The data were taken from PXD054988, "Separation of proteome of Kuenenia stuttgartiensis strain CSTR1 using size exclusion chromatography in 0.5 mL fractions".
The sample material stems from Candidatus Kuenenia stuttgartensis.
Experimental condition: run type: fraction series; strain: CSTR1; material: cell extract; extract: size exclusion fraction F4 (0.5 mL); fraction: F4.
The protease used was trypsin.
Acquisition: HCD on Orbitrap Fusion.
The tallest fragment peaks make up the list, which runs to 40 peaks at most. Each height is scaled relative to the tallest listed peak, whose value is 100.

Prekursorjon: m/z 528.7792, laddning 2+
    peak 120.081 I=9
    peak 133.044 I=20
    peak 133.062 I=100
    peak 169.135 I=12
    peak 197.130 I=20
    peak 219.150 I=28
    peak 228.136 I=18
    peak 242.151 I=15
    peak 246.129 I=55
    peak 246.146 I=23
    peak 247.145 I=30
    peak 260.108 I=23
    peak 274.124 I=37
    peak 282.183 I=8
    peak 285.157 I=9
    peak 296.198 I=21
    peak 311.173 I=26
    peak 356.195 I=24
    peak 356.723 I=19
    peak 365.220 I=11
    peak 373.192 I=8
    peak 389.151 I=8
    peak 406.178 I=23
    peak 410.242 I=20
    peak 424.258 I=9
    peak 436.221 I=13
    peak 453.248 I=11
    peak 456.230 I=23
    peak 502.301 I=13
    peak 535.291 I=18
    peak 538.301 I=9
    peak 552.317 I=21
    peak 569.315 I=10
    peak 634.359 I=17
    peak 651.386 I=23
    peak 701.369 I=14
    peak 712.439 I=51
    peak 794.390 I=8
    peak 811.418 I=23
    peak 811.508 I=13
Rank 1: AGINPVVC[+57.0215]IN - 99%
Modifications: carbamidomethylation on C8
Molecular formula: C45H77N13O14S
Calculated monoisotopic mass: 1055.5434 Da
Error: +0.5 ppm
Bonds covered: 7 of 9
Protein: Formate--tetrahydrofolate ligase (ftsH, Q1PUK7)
Neutral mass: 1055.544 Da
Peptide ends: one end was not made by the enzyme
Stretches of unproven order: A1-I3
Labelled peaks: Imm-C(cam) 133.044 | y1 133.062 | internal PV-28 169.135 | internal PV 197.130 | y2-18 228.136 | b3 242.151 | internal C[+57.0215]I-28 246.129 | y2 246.146 | internal VC[+57.0215] 260.108 | internal C[+57.0215]I 274.124 | internal GIN 285.157 | internal PVV 296.198 | internal NPV 311.173 | b4 356.195 | internal VC[+57.0215]I 373.192 | y3-17 389.151 | y3 406.178 | internal NPVV 410.242 | internal INPV 424.258 | b5-17 436.221 | b5 453.248 | internal PVVC[+57.0215] 456.230 | b6-17 535.291 | b6 552.317 | internal PVVC[+57.0215]I 569.315 | b7-17 634.359 | b7 651.386 | y6 701.369 | b8-17 794.390 | b8 811.418